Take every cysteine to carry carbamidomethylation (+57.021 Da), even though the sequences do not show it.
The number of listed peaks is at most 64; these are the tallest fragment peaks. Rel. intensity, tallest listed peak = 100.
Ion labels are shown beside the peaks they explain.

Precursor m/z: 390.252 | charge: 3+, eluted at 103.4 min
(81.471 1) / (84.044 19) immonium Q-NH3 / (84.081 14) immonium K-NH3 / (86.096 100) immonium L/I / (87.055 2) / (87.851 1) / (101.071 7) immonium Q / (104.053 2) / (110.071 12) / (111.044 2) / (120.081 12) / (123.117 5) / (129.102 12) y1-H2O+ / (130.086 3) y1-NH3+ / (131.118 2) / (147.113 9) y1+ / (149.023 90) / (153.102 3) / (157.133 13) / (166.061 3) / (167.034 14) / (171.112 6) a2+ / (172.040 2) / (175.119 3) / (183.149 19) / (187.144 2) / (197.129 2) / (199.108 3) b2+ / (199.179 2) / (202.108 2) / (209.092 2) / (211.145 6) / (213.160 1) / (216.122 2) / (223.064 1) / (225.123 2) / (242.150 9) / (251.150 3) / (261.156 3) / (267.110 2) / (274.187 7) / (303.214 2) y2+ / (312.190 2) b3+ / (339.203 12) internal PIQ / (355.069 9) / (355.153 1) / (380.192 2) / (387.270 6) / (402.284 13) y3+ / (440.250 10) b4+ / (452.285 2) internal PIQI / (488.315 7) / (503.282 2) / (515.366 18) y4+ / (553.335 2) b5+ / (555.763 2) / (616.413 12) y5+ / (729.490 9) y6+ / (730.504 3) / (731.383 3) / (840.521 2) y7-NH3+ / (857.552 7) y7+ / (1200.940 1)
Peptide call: TPIQITIVRK [near certain, 99%]
PTMs: none; Chemical formula: C53H97N15O14; Calculated mass: 1167.7339 Da; Backbone bonds with an ion: 8 of 9; Observed mass: 1167.734 Da; Stretches of unproven order: T1-P2

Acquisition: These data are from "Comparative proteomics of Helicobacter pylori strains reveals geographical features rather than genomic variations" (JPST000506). Sample details: organism: Helicobacter pylori. For digestion, trypsin was used.